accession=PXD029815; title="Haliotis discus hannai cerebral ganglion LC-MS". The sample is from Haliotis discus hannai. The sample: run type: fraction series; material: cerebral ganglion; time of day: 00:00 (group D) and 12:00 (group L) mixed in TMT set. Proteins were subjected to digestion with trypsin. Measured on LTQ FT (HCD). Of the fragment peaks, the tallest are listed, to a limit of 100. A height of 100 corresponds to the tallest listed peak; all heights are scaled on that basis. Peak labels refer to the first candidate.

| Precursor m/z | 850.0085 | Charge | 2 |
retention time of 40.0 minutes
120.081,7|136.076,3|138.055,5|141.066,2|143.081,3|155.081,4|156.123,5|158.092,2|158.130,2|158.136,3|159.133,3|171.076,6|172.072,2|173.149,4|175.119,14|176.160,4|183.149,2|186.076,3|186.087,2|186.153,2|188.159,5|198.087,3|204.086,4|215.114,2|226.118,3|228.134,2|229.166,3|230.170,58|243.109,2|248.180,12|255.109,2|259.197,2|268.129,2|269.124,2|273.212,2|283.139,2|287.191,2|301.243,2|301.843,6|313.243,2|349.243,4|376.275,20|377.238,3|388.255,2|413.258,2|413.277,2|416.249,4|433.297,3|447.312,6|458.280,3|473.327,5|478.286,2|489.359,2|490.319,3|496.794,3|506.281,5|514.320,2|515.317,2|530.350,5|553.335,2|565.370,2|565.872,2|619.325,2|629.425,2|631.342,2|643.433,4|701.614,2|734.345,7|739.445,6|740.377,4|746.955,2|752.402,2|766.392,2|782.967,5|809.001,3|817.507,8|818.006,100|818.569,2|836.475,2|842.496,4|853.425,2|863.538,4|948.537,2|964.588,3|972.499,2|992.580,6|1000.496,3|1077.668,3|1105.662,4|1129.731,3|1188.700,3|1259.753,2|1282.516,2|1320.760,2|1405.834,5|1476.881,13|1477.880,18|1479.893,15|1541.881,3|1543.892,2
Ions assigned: 376.275: y(1) +K[+229.1629] | 447.312: y(2) +A | 836.475: y(5) +ELM[+15.9949] | 377.238: b(1) +[+229.1629]-F | 506.281: b(2) +E | 863.538: b(3) +K[+229.1629] | 992.580: b(4) +E | 496.794: b(4)++ | 1105.662: b(5) +L | 553.335: b(5)++ | 530.350: y(3)-CH4SO | 643.433: y(4)-CH4SO | 1129.731: y(6)-CH4SO | 1188.700: b(6)-CH4SO | 349.243: a(1) | 478.286: a(2) | 964.588: a(4) | 1077.668: a(5) | 818.006: precursor-CH4SO++ | 120.081: F immonium | 230.170: tag ion
Match: [+229.1629]-FEK[+229.1629]ELM[+15.9949]AK[+229.1629]
Match probability: 90%
Mods: a TMT 6/10/11-plex tag on the N-terminus, a TMT 6/10/11-plex tag on K3, oxidation on M6 and a TMT 6/10/11-plex tag on K8
Elemental formula: C69[13C]12H134N13[15N]3O20S
Bond coverage: 7 of 7
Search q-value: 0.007
From protein: Paramyosin (A0A286QYA2)
Protein positions: 297-304
Observed mass: 1698.002 Da
Residues whose order the peaks leave open: none